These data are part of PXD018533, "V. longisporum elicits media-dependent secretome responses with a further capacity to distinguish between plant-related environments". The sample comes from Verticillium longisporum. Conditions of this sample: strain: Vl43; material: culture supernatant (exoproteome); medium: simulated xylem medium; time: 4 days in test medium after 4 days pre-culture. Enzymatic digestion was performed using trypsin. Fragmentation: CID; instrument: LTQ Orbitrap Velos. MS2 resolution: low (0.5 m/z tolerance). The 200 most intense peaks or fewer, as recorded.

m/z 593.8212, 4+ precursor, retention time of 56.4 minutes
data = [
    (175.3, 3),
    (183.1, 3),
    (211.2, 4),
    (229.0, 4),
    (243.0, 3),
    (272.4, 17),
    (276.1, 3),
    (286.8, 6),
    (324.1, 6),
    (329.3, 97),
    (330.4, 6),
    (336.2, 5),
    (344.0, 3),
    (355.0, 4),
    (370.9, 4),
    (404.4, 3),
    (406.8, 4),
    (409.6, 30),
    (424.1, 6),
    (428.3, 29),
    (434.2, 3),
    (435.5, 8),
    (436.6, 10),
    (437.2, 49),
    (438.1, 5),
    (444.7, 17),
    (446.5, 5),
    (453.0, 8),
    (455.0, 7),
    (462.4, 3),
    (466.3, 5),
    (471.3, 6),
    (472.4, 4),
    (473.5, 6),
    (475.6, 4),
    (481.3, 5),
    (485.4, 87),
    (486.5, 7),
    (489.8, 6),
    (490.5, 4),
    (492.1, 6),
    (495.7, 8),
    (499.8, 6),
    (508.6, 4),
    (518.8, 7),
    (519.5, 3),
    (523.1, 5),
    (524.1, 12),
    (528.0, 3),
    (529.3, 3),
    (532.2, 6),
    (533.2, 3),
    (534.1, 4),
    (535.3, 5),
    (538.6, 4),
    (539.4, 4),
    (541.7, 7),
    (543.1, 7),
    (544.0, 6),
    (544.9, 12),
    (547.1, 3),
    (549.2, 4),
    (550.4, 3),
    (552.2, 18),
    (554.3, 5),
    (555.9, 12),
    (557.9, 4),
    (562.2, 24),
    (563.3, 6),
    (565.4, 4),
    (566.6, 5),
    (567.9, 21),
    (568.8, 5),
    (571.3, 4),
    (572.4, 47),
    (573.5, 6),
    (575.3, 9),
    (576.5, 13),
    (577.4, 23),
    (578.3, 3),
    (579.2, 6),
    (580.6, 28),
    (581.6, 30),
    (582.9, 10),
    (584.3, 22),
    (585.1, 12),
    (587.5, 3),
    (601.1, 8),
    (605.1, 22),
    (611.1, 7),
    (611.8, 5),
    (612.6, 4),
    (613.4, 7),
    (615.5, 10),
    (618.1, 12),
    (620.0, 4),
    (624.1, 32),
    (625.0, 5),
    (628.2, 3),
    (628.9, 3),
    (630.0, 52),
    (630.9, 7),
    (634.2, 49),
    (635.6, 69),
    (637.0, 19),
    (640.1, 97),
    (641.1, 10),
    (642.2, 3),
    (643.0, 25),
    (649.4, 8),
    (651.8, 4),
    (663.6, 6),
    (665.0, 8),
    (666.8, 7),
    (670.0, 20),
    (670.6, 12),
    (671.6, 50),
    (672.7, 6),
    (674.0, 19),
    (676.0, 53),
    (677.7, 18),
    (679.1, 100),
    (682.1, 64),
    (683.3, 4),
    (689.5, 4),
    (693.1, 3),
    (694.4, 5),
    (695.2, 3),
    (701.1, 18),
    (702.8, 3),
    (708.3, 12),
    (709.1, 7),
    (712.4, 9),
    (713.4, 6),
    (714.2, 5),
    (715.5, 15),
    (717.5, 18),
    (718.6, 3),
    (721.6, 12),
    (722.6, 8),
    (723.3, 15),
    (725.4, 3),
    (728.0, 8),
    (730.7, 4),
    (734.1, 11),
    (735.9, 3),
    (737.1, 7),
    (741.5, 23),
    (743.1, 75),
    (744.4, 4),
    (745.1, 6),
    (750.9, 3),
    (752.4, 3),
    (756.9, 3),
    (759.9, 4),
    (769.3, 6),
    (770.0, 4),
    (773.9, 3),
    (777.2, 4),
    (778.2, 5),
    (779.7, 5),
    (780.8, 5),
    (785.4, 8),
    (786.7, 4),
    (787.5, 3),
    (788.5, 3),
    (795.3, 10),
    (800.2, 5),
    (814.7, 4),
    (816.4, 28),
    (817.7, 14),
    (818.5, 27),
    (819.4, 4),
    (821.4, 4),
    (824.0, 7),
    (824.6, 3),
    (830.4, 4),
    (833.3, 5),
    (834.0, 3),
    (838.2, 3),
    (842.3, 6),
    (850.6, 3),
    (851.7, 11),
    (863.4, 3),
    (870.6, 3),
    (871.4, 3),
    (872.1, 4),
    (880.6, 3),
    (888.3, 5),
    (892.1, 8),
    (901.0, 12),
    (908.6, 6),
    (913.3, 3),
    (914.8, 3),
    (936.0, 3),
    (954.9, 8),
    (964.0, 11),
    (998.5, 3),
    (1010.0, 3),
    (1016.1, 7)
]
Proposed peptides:
- EVLLSAGAFQSPQLLM[Oxidation]VSGVGPR - low
- EVILSAGAFQSPQLLM[Oxidation]VSGVGPR - low
I/L variants: identical fragment masses.
Fragment matches (best match): y1 (175.3), y2 (272.4), y3 (329.3), y4 (428.3), y5 (485.4), y5 M+1 (486.5), y6 (572.4), y6 M+1 (573.5), b12²⁺ (601.1), y12²⁺ (635.6), b13²⁺ (665.0), y7 (671.6), y7 M+1 (672.7), y13²⁺ (679.1), b14²⁺ (721.6), b8 (741.5), y14²⁺ (743.1), y15²⁺ (816.4), y8 (818.5), y8 M+1 (819.4), b16²⁺ (851.7), b17²⁺ (901.0)